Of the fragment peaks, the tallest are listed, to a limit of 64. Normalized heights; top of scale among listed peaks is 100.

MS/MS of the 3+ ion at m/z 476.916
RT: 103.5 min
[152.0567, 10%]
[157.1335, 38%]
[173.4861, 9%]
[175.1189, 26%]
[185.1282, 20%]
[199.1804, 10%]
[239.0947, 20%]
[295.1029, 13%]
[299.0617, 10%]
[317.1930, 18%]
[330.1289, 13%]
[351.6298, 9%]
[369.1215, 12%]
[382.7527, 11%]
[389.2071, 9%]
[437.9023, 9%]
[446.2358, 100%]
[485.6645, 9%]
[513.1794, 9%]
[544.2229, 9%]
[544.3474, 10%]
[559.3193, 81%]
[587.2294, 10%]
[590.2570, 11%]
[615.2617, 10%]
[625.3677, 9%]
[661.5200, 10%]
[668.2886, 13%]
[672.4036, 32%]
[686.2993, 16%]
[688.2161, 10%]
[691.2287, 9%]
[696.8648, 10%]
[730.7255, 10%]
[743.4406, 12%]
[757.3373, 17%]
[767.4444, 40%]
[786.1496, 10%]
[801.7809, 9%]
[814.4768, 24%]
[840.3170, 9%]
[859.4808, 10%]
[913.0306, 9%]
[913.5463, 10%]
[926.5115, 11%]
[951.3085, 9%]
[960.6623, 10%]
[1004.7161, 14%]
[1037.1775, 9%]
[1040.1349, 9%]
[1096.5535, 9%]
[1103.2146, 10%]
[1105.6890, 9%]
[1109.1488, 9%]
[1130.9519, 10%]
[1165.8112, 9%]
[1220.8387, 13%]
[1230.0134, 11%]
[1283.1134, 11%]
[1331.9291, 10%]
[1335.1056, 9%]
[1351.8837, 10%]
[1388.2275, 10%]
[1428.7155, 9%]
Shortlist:
1. ADAEEVAALIEAAR | 0.99
PTMs: none | Molecular formula: C60H101N17O23 | Theoretical neutral mass: 1427.7256 Da | Protein match: valine--tRNA ligase (CHLRE_12g537100v5, A0A2K3D577) | Protein positions: 298-311 | Organism: Chlamydomonas reinhardtii | Stretches of unproven order: A1-E5
Identified fragments: 175.1189 y1+, 317.1930 y3+, 330.1289 internal AEE, 446.2358 y4+, 559.3193 y5+, 615.2617 b6+, 668.2886 b7-H2O+, 672.4036 y6+, 686.2993 b7+, 743.4406 y7+, 757.3373 b8+, 814.4768 y8+, 913.5463 y9+

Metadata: Taxonomy: Chlamydomonas reinhardtii. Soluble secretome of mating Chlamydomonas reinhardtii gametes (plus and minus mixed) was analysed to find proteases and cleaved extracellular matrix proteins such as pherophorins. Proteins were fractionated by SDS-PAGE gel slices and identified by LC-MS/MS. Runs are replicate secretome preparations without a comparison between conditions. Recorded for this sample: material: soluble secretome of mating gametes; extract: SDS-PAGE gel slice, tryptic digest. Digestion enzyme: trypsin. The mass spectrometer used for acquisition was Orbitrap Fusion.